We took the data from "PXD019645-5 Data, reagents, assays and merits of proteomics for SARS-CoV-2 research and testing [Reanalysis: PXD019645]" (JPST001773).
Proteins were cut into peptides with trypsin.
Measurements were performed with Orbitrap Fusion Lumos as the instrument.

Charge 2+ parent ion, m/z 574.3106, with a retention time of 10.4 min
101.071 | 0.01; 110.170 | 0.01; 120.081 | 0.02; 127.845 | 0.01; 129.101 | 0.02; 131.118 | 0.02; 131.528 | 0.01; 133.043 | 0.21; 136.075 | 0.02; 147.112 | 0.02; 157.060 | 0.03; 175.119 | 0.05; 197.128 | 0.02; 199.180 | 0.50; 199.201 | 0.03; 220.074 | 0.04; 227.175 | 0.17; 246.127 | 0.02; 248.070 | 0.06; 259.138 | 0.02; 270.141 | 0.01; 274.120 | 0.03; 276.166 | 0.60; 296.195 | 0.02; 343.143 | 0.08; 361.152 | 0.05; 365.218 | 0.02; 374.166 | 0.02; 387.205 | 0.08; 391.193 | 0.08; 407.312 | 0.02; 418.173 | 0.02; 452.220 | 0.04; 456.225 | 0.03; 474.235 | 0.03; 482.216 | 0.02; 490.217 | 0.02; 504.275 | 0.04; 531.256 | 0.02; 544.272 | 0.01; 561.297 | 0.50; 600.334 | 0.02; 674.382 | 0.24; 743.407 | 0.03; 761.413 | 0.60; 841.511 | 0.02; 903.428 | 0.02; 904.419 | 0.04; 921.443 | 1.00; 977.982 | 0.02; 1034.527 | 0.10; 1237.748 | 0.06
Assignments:
* 175.119 = y1
* 276.166 = y2
* 391.193 = y3
* 504.275 = y4
* 561.297 = y5
* 674.382 = y6
* 761.413 = y7
* 921.443 = y8
* 1034.527 = y9
* 227.175 = b2
* 387.205 = b3
* 474.235 = b4
* 259.138 = y2-NH3
* 374.166 = y3-NH3
* 544.272 = y5-NH3
* 743.407 = y7-H2O
* 903.428 = y8-H2O
* 904.419 = y8-NH3
* 452.220 = y8-H2O^2
* 456.225 = b4-H2O
* 199.180 = a2
* 220.074 = int C[Carbamidomethyl]S-CO
* 246.127 = int LC[Carbamidomethyl]-CO
* 248.070 = int C[Carbamidomethyl]S
* 274.120 = int LC[Carbamidomethyl]
* 343.143 = int LC[Carbamidomethyl]S-H2O
* 361.152 = int LC[Carbamidomethyl]S
* 418.173 = int C[Carbamidomethyl]SLG
* 133.043 = Imm-C(cam)
Peptide candidates:
#1 LLC[Carbamidomethyl]SLGIDTR | 0.99
Formula: C48H86N14O16S; Monoisotopic mass: 1146.6067 Da; Precursor mass error: -0.0 ppm; Cleavages seen: 9 of 9; Observed mass: 1146.607 Da; Stretches of unproven order: none